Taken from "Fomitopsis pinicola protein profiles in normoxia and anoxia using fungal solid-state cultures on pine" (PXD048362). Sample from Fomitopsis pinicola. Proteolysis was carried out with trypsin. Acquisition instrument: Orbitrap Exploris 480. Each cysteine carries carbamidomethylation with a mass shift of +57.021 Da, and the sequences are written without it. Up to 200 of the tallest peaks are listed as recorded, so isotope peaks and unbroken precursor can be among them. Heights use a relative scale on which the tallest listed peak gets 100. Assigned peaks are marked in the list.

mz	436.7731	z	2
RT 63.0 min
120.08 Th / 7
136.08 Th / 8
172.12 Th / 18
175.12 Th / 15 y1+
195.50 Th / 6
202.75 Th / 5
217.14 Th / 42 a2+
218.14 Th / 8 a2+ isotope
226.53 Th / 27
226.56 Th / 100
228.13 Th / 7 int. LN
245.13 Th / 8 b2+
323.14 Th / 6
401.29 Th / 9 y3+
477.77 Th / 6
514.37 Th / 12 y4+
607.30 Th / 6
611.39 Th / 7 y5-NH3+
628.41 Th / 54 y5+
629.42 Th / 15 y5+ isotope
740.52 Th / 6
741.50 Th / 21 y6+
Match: MLNLIIR
ID confidence: favoured
Runners-up: MINLIIR [outside chance]
The sequence fits with Ile and with Leu.
Neutral mass: 871.532 Da